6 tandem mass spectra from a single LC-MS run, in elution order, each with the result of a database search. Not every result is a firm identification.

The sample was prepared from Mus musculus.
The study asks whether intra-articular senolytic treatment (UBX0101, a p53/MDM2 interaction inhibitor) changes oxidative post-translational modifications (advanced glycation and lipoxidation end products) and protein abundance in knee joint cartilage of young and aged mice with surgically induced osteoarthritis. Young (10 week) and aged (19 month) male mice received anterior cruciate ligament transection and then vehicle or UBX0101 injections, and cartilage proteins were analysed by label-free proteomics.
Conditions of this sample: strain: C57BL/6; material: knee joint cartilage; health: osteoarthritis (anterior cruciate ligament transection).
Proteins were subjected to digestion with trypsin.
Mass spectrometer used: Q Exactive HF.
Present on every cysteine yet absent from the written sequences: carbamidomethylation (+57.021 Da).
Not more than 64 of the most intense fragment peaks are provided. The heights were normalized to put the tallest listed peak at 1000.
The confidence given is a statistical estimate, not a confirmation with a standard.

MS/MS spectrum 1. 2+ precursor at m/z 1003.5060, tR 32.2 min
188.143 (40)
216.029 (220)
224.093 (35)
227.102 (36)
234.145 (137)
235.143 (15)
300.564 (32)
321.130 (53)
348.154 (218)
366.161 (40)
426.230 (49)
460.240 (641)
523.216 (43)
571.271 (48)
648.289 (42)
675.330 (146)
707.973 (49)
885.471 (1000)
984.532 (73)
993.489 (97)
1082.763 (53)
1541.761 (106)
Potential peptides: {"TTYVSGGVQEVPLSQPESK": "highly likely"}
Mass error: -1.5 ppm; Matched intensity: 78%; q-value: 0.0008; Protein match: Collagen alpha-3(VI) chain (Col6a3, E9PWQ3); Protein positions: 816-834; Residues whose order the peaks leave open: T1-Y3, S5-E10, P12-L13, S14-Q15, P16-E17, S18-K19
Peak labels:
227.102,internal PE
234.145,y2
348.154,b3-H2O
366.161,b3
460.240,y4
571.271,y5-NH3
648.289,b7-H2O
675.330,y6
885.471,y8
984.532,y9
1541.761,y15

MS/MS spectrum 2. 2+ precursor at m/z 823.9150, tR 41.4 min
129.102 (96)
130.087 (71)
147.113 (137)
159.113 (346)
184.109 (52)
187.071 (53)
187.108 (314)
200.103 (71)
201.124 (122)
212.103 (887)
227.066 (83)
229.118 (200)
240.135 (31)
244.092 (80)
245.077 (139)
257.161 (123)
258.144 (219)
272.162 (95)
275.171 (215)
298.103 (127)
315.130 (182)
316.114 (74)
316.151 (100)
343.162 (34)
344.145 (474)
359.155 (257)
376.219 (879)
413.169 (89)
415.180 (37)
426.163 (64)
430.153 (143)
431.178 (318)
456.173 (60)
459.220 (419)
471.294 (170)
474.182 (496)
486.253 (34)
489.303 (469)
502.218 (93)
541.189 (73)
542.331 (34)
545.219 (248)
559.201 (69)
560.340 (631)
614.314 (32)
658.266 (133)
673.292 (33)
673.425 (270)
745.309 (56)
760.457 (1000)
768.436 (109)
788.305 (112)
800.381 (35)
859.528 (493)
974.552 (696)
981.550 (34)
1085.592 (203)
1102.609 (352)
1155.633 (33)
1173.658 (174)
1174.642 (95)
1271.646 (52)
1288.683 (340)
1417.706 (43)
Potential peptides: {"[Carbamyl]-SVEDAQDVSLALTQK": "highly likely"}
Mass error: -0.3 ppm; Matched intensity: 85%; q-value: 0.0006; Protein match: Collagen alpha-3(VI) chain (Col6a3, E9PWQ3); Protein positions: 1752-1766; Residues whose order the peaks leave open: S1-V2
Peak labels:
129.102,y1-H2O
130.087,y1-NH3
147.113,y1
159.113,internal VS-CO
187.071,internal DA
187.108,internal VS
200.103,internal AQ
201.124,internal SL
212.103,b2-H2O
227.066,internal ED-H2O
229.118,internal VE
244.092,internal QD
245.077,internal ED
257.161,y2-H2O
258.144,y2-NH3
272.162,internal SLA
275.171,y2
298.103,internal EDA-H2O
315.130,internal DAQ
316.114,internal EDA
343.162,internal QDV
344.145,internal VED
359.155,b3
376.219,y3
415.180,internal VEDA
456.173,b4-H2O
471.294,y4-H2O
474.182,b4
489.303,y4
542.331,y5-H2O
545.219,b5
560.340,y5
673.425,y6
760.457,y7
788.305,b7
859.528,y8
974.552,y9
1085.592,y10-NH3
1102.609,y10
1155.633,y11-H2O
1173.658,y11
1271.646,y12-NH3
1288.683,y12
1417.706,y13

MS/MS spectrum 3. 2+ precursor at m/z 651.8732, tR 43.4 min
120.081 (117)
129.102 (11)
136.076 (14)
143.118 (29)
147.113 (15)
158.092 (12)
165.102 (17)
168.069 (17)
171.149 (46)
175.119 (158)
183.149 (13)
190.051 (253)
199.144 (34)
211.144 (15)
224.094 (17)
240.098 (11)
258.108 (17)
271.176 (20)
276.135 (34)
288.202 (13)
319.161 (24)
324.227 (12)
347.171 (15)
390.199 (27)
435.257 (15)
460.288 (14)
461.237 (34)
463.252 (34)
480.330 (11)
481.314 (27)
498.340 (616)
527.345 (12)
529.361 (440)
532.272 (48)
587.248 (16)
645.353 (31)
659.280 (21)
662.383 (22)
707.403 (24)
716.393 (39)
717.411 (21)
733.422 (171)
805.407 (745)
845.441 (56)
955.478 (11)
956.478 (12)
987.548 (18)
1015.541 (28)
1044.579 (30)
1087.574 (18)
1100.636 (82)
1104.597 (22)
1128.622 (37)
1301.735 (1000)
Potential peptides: {"VVLEGGIDPILR and a sodium ion in place of a proton (+21.982 Da), position not fixed by the fragments": "about even"}
Peak labels:
158.092,y1-NH3
171.149,a2
175.119,y1
199.144,b2
271.176,y2-NH3
288.202,y2
324.227,internal PIL
435.257,a4
463.252,b4
480.330,y4-H2O
481.314,y4-NH3
498.340,y4
805.407,b8
987.548,a10
1015.541,b10
1087.574,y10-NH3
1100.636,a11
1104.597,y10
1128.622,b11

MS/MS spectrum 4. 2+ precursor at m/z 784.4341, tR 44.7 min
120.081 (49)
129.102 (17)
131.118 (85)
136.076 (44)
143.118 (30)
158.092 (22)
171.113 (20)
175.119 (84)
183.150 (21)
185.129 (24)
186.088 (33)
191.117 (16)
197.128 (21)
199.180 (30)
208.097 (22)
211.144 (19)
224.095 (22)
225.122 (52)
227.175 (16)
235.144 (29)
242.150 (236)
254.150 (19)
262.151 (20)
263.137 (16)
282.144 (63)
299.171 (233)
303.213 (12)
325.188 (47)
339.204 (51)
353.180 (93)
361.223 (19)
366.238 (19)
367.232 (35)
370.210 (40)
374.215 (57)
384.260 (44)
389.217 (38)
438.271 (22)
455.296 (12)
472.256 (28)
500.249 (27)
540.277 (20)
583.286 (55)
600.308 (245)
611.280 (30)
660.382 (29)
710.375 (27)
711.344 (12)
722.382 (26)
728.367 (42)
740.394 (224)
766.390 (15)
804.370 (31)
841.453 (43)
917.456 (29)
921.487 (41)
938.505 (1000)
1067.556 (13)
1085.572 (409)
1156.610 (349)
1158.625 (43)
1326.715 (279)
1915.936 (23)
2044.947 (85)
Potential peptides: {"LQGLAFPLQPEAQR": "almost certain"}
Mass error: +1.2 ppm; Matched intensity: 73%; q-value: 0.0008; Protein match: Twinfilin-2 (Twf2, Q9Z0P5); Protein positions: 175-188; Residues whose order the peaks leave open: L1-Q2, P10-E11, A12-Q13
Peak labels:
120.081,immonium F
143.118,internal GL-CO
158.092,y1-NH3
171.113,internal GL
175.119,y1
183.150,internal PL-CO
185.129,internal LA
186.088,internal QG
211.144,internal PL
225.122,b2-NH3
242.150,b2
282.144,b3-NH3
299.171,b3
339.204,internal PLQ
370.210,internal QGLA
374.215,y3
389.217,internal GLAF
583.286,y5-NH3
600.308,y5
711.344,y6-NH3
728.367,y6
841.453,y7
921.487,y8-NH3
938.505,y8
1067.556,y9-H2O
1085.572,y9
1156.610,y10
1326.715,y12

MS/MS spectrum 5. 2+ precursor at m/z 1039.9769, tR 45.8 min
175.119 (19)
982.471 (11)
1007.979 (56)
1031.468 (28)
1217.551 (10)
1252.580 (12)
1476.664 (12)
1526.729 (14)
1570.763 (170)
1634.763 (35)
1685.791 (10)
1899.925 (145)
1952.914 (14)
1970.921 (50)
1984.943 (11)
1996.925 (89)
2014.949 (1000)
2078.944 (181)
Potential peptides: {"DITDTSIGAYWTSAP[Oxidation]GMVR and a sodium ion in place of a proton (+21.982 Da), position not fixed by the fragments": "less likely"}
Peak labels:
175.119,y1
982.471,y18 2+
1031.468,precursor-NH3 2+
2078.944,precursor

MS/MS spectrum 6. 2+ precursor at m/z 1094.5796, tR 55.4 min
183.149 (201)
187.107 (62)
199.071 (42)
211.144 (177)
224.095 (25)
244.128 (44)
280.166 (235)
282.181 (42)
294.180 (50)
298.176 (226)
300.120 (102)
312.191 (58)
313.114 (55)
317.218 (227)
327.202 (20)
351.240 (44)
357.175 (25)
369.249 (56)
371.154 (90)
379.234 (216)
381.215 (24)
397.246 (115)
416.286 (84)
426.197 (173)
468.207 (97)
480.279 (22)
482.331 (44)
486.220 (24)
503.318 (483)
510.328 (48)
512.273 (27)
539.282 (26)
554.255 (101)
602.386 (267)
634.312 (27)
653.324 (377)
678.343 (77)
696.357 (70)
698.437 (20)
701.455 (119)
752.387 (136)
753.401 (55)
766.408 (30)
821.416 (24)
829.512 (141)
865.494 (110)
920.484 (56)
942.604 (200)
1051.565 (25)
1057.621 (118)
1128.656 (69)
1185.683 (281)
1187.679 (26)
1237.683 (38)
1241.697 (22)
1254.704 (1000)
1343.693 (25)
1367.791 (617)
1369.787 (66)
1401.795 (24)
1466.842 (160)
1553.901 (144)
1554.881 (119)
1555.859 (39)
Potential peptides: {"DTTP[Oxidation]LSVLCGADIQVVSVGIK": "less likely"}
Peak labels:
199.071,b2-H2O
244.128,internal SVG
300.120,b3-H2O
317.218,y3
327.202,internal QVV
357.175,internal DIQ
416.286,y4
503.318,y5
602.386,y6
701.455,y7
829.512,y8
942.604,y9
1057.621,y10
1128.656,y11
1185.683,y12